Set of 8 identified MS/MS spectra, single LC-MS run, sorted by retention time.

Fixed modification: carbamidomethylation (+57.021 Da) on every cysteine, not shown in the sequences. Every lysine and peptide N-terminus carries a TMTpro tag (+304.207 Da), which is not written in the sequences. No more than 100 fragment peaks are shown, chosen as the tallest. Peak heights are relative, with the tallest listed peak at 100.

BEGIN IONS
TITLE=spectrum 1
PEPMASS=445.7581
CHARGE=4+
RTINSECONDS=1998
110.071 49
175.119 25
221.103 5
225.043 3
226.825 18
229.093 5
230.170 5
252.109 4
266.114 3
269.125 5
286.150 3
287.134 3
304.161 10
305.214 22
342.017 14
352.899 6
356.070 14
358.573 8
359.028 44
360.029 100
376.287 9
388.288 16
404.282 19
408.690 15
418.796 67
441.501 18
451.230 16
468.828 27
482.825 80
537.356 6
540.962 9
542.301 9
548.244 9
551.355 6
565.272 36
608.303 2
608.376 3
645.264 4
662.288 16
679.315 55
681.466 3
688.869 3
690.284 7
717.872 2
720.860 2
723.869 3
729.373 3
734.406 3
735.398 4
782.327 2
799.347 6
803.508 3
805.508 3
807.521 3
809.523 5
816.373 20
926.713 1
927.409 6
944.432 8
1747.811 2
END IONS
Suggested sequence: VKQHNNFER
P(correct): 99%
Modifications: only the fixed ones; Monoisotopic mass: 1779.0037 Da; Precursor mass error: -0.2 ppm; Intensity explained: 60%; Protein: Chaperone protein DnaJ (dnaJ, Q6MNG0); Measured neutral mass: 1779.003 Da; Residues whose order the peaks leave open: none
Ion assignments:
| m/z | ion |
|---|---|
| 110.071 | imm H |
| 175.119 | y_1 |
| 229.093 | internal NN |
| 252.109 | internal HN |
| 286.150 | y_2-H2O |
| 287.134 | y_2-NH3 |
| 304.161 | y_2 |
| 305.214 | cleaved tag |
| 376.287 | a_1 |
| 404.282 | b_1 |
| 408.690 | y_6++ |
| 418.796 | b_2++ |
| 441.501 | parent-NH3++++ |
| 451.230 | y_3 |
| 482.825 | b_3++ |
| 548.244 | y_4-NH3 |
| 551.355 | b_4++ |
| 565.272 | y_4 |
| 608.376 | b_5++ |
| 662.288 | y_5-NH3 |
| 679.315 | y_5 |
| 688.869 | y_8++ |
| 799.347 | y_6-NH3 |
| 816.373 | y_6 |
| 927.409 | y_7-NH3 |
| 944.432 | y_7 |

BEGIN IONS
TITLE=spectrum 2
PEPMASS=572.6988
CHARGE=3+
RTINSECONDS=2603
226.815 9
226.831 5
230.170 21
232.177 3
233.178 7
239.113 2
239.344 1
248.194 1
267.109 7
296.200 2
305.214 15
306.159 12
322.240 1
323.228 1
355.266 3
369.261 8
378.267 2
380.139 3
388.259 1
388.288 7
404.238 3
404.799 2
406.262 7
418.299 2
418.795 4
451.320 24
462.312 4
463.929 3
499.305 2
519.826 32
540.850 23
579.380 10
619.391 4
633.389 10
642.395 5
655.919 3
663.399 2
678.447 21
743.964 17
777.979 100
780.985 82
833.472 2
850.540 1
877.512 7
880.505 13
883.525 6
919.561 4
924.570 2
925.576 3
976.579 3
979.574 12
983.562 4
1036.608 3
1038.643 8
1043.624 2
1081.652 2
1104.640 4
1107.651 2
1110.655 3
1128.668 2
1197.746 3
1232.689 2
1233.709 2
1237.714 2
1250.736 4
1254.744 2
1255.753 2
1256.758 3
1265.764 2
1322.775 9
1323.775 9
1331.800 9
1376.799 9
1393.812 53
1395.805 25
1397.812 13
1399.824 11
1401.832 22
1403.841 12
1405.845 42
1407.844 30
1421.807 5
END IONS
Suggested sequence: KVSDLNK
P(correct): 90%
Modifications: only the fixed ones; Monoisotopic mass: 1715.0763 Da; Precursor mass error: -1.0 ppm; Intensity explained: 19%; Protein: Chemotaxis protein (AZI86_05095, A0A150WQ43); Measured neutral mass: 1715.075 Da; Residues whose order the peaks leave open: L5-N6
Ion assignments:
| m/z | ion |
|---|---|
| 305.214 | cleaved tag |
| 369.261 | b_1++ |
| 418.795 | b_2++ |
| 451.320 | y_1 |
| 462.312 | b_3++ |
| 519.826 | b_4++ |
| 633.389 | b_6++ |
| 678.447 | y_3 |
| 880.505 | y_5 |
| 979.574 | y_6 |
| 1038.643 | b_4 |
| 1265.764 | b_6 |

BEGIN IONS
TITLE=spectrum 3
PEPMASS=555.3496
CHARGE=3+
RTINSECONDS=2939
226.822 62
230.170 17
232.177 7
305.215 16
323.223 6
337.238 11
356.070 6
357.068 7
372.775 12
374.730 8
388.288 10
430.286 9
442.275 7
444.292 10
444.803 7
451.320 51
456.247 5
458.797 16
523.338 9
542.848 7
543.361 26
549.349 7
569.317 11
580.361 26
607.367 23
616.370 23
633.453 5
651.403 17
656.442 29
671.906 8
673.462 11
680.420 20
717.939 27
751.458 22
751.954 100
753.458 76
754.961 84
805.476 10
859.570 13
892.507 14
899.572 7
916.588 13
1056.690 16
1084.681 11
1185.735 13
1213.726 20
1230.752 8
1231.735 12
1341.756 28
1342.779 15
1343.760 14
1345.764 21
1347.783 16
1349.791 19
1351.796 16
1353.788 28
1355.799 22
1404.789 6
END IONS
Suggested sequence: RVLVSGPAEK
P(correct): 99%
Modifications: only the fixed ones; Monoisotopic mass: 1663.0278 Da; Precursor mass error: -0.5 ppm; Intensity explained: 33%; Protein: Glyceraldehyde-3-phosphate dehydrogenase (gapdh, Q6MP20); Measured neutral mass: 1663.027 Da; Residues whose order the peaks leave open: R1-L3
Ion assignments:
| m/z | ion |
|---|---|
| 305.215 | cleaved tag |
| 337.238 | b_3++ |
| 374.730 | y_4++ |
| 430.286 | b_5++ |
| 451.320 | y_1 |
| 458.797 | b_6++ |
| 542.848 | b_8++ |
| 543.361 | b_2-NH3 |
| 549.349 | parent-H2O+++ |
| 580.361 | y_2 |
| 607.367 | b_9++ |
| 651.403 | y_3 |
| 656.442 | b_3-NH3 |
| 673.462 | b_3 |
| 805.476 | y_5 |
| 859.570 | b_5 |
| 892.507 | y_6 |
| 899.572 | b_6-NH3 |
| 916.588 | b_6 |
| 1056.690 | a_8 |
| 1084.681 | b_8 |
| 1185.735 | a_9 |
| 1213.726 | b_9 |

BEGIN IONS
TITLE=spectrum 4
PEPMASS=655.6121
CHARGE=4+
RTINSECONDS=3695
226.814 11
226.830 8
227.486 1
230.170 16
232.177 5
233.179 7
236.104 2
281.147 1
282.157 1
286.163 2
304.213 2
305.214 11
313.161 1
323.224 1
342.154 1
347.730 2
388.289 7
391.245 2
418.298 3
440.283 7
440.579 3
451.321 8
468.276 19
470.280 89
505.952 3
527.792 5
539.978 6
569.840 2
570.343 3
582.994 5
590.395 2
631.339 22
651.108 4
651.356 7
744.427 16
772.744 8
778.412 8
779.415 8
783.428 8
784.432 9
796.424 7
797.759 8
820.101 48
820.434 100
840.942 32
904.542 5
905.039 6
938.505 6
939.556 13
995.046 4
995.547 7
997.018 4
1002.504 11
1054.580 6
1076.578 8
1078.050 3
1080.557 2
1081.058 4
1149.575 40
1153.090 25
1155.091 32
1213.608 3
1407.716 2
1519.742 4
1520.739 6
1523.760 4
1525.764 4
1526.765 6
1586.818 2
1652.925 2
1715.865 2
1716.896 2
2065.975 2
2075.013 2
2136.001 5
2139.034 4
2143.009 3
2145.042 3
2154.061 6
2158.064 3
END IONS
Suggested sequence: YYLEEMKDTGSSKR
P(correct): 99%
Modifications: only the fixed ones; Monoisotopic mass: 2618.4196 Da; Precursor mass error: -0.1 ppm; Intensity explained: 39%; Protein: Prepilin-type N-terminal cleavage/methylation domain-containing protein (Bd2210, Q6ML13); Measured neutral mass: 2618.419 Da; Residues whose order the peaks leave open: M6-K7, T9-G10, K13-R14
Ion assignments:
| m/z | ion |
|---|---|
| 304.213 | y_2++ |
| 305.214 | cleaved tag |
| 347.730 | y_3++ |
| 391.245 | y_4++ |
| 440.283 | a_1 |
| 468.276 | b_1 |
| 470.280 | y_6++ |
| 527.792 | y_7++ |
| 539.978 | y_9+++ |
| 582.994 | y_10+++ |
| 590.395 | y_2-NH3 |
| 631.339 | b_2 |
| 651.108 | parent-H2O++++ |
| 651.356 | parent-NH3++++ |
| 744.427 | b_3 |
| 783.428 | b_7++ |
| 840.942 | b_8++ |
| 938.505 | y_11++ |
| 939.556 | y_6 |
| 995.046 | y_12++ |
| 995.547 | y_12++ M+1 |
| 1002.504 | b_5 |
| 1054.580 | y_7 |
| 1076.578 | y_13++ |

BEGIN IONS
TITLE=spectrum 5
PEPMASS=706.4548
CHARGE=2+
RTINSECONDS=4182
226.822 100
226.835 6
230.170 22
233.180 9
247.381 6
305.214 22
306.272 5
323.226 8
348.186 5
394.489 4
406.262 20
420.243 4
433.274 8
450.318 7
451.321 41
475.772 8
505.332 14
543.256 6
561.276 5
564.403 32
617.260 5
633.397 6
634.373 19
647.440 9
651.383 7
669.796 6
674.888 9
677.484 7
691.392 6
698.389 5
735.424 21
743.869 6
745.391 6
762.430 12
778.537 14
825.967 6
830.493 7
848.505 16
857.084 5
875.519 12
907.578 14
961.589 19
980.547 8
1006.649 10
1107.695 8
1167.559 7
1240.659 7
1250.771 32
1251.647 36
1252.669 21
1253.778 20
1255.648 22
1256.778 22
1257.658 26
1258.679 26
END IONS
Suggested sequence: TVETLLK
P(correct): 99%
Modifications: only the fixed ones; Monoisotopic mass: 1410.8943 Da; Precursor mass error: +0.5 ppm; Intensity explained: 32%; Protein: Putative transcriptional regulator PhoB-like (Bd0374, Q6MQT6); Measured neutral mass: 1410.895 Da; Residues whose order the peaks leave open: none
Ion assignments:
| m/z | ion |
|---|---|
| 305.214 | cleaved tag |
| 406.262 | b_1 |
| 451.321 | y_1 |
| 505.332 | b_2 |
| 564.403 | y_2 |
| 634.373 | b_3 |
| 677.484 | y_3 |
| 735.424 | b_4 |
| 778.537 | y_4 |
| 830.493 | b_5-H2O |
| 848.505 | b_5 |
| 907.578 | y_5 |
| 961.589 | b_6 |
| 1006.649 | y_6 |
Further peaks fit a co-eluting peptide: QLSELIYSR (2+, m/z 706.91): y_5 651.383, b_4 762.430, b_5 875.519, y_8 980.547

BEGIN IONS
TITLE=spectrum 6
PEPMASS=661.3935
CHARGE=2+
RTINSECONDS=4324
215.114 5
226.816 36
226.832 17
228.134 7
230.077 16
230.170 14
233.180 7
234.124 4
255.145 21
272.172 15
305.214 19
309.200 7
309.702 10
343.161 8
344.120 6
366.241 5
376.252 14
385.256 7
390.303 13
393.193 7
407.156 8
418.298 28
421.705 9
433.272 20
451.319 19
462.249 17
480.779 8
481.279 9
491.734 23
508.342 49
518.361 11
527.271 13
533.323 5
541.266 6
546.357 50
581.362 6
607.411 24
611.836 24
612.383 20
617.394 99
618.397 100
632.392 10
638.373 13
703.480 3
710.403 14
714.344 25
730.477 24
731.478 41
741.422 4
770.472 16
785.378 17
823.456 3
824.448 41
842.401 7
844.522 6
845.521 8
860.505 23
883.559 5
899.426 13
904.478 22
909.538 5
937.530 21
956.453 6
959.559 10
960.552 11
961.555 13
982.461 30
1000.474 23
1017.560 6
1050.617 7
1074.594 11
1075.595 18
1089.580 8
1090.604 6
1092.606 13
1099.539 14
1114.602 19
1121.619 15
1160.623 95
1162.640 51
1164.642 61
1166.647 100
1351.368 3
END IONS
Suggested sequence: IYENILPR
P(correct): 90%
Modifications: only the fixed ones; Monoisotopic mass: 1320.7726 Da; Precursor mass error: -0.1 ppm; Intensity explained: 14%; Protein: Uncharacterized protein (Bd1960, Q6MLP7); Measured neutral mass: 1320.772 Da; Residues whose order the peaks leave open: P7-R8
Ion assignments:
| m/z | ion |
|---|---|
| 255.145 | y_2-NH3 |
| 272.172 | y_2 |
| 305.214 | cleaved tag |
| 385.256 | y_3 |
| 390.303 | a_1 |
| 418.298 | b_1 |
| 581.362 | b_2 |
| 612.383 | y_5 |
| 710.403 | b_3 |
| 741.422 | y_6 |
| 824.448 | b_4 |
| 909.538 | a_5 |
| 937.530 | b_5 |
| 1050.617 | b_6 |

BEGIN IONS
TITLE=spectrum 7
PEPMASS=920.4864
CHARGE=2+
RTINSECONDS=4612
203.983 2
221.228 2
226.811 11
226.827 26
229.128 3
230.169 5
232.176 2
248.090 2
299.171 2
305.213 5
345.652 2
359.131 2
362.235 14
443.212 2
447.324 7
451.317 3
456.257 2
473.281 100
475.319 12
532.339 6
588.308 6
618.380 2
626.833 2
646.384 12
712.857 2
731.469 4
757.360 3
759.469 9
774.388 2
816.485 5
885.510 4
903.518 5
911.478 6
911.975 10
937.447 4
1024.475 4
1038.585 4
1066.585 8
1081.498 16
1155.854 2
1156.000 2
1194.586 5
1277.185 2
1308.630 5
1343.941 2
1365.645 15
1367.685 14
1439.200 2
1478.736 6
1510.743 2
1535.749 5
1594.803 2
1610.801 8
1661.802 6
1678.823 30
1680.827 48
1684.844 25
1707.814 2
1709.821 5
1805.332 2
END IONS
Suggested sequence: GIGNIGSYWDGAVAR
P(correct): 99%
Modifications: only the fixed ones; Monoisotopic mass: 1838.9600 Da; Precursor mass error: -0.9 ppm; Intensity explained: 60%; Protein: Uncharacterized protein (Bd1160, Q6MNS7); Measured neutral mass: 1838.958 Da; Residues whose order the peaks leave open: G11-V13, A14-R15
Ion assignments:
| m/z | ion |
|---|---|
| 229.128 | y_2-NH3 |
| 299.171 | internal GAVA |
| 305.213 | cleaved tag |
| 359.131 | internal WDG |
| 362.235 | b_1 |
| 447.324 | a_2 |
| 456.257 | y_5-NH3 |
| 473.281 | y_5 |
| 475.319 | b_2 |
| 532.339 | b_3 |
| 588.308 | y_6 |
| 646.384 | b_4 |
| 731.469 | a_5 |
| 757.360 | y_7-NH3 |
| 759.469 | b_5 |
| 774.388 | y_7 |
| 816.485 | b_6 |
| 885.510 | b_7-H2O |
| 903.518 | b_7 |
| 911.478 | parent-H2O++ |
| 911.975 | parent-NH3++ |
| 937.447 | y_8 |
| 1024.475 | y_9 |
| 1038.585 | a_8 |
| 1066.585 | b_8 |
| 1081.498 | y_10 |
| 1194.586 | y_11 |
| 1308.630 | y_12 |
| 1365.645 | y_13 |
| 1367.685 | b_10 |
| 1478.736 | y_14 |
| 1594.803 | b_13 |

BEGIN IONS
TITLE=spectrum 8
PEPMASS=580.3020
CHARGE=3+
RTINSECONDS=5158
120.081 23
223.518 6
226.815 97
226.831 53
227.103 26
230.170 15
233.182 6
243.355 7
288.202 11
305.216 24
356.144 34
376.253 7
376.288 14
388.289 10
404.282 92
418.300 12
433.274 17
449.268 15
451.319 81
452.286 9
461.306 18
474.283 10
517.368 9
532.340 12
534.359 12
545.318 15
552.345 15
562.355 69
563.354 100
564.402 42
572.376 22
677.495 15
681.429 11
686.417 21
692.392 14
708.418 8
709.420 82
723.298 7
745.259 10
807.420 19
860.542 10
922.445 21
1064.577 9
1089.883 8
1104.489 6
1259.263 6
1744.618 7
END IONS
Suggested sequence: VPANMDDFAWLR
P(correct): 99%
Modifications: only the fixed ones; Monoisotopic mass: 1737.8833 Da; Precursor mass error: +0.5 ppm; Intensity explained: 25%; Protein: Signal peptidase I (lepB, Q6MPK1); Measured neutral mass: 1737.884 Da; Residues whose order the peaks leave open: P2-A3, L11-R12
Ion assignments:
| m/z | ion |
|---|---|
| 120.081 | imm F |
| 288.202 | y_2 |
| 305.216 | cleaved tag |
| 376.288 | a_1 |
| 404.282 | b_1 |
| 474.283 | y_3 |
| 545.318 | y_4 |
| 572.376 | b_3 |
| 686.417 | b_4 |
| 692.392 | y_5 |
| 807.420 | y_6 |
| 922.445 | y_7 |

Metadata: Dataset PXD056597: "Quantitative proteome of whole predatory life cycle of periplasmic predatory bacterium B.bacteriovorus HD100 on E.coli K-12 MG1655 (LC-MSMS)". This one is from Bdellovibrio bacteriovorus HD100. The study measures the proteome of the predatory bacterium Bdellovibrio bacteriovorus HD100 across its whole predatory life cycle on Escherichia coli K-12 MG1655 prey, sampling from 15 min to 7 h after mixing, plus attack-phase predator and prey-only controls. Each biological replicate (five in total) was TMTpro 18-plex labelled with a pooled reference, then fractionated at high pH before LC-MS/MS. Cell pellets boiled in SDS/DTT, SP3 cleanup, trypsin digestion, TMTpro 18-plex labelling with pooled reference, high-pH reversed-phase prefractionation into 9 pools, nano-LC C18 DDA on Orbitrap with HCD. Protease for the digest: trypsin. MS/MS acquired on Orbitrap Fusion Lumos.